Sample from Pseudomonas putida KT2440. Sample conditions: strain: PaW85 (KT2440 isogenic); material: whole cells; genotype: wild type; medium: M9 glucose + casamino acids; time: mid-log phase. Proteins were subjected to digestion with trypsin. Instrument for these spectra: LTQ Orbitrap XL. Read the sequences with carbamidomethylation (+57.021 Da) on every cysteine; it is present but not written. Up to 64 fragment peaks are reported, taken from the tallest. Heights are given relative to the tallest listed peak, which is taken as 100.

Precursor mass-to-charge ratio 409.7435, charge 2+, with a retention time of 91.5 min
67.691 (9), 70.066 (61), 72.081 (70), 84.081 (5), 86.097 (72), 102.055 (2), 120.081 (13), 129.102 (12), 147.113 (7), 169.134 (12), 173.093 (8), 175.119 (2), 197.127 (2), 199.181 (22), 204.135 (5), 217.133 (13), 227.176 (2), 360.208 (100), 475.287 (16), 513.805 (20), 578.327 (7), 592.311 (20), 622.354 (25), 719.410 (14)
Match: VPFGTIGK [0.70]; else VPFGTLGK [0.30]
Neutral mass: 817.472 Da
Ion assignments, assuming the first:
  147.11 y1
  204.14 y2
  475.29 y5
  622.35 y6
  719.41 y7
  360.21 y7^2
  197.13 b2
  129.10 y1-H2O
  169.13 a2
  70.07 P immonium
  72.08 V immonium
  84.08 K-NH3 immonium
  86.10 L/I immonium
  120.08 F immonium